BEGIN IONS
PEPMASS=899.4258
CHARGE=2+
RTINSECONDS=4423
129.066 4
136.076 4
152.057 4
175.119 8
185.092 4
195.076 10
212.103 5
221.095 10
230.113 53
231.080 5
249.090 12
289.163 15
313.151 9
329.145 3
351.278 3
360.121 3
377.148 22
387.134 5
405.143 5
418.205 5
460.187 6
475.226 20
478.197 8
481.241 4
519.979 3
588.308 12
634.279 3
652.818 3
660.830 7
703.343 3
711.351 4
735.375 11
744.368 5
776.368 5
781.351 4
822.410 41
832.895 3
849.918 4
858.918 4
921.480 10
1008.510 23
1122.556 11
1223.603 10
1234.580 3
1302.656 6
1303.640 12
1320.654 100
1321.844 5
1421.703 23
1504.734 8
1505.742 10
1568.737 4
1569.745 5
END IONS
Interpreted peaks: y1 (175.12); y2 (289.16); y3 (418.21); y4 (475.23); y5 (588.31); y6 (735.38); y7 (822.41); y8 (921.48); y9 (1008.51); y10 (1122.56); y11 (1223.60); y12 (1320.65); y12^2 (660.83); y13 (1421.70); y13^2 (711.35); y14 (1568.74); b2 (230.11); b3 (377.15); b4 (478.20); y14-64 (1504.73); b2-18 (212.10); b3-64 (313.15); b3-17 (360.12); b4-18 (460.19); internal M(ox)T-28 (221.10); internal M(ox)T-18 (231.08); internal M(ox)T (249.09); y14-64 iso1 (1505.74); y14 iso1 (1569.75)
Peptide matches:
#1 TQM(ox)TPTNSVSFLGENR (near certain)
Modified residues: oxidation on M3 | Theoretical neutral mass: 1796.8363 Da | Precursor mass error: +0.4 ppm | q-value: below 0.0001 | Species: Homo sapiens | Neutral mass: 1796.837 Da | Residues the ladder does not order: T1-Q2

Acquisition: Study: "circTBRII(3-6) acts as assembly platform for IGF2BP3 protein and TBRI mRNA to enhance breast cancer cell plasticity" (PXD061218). Derived from Homo sapiens. Conditions of this sample: strain: MDA-MB-231; material: cell lysate; extract: RNA pull-down with biotinylated antisense probe, on-bead tryptic digest. Proteolysis was carried out with trypsin. Instrument: Orbitrap Exploris 480 (fragmentation by HCD).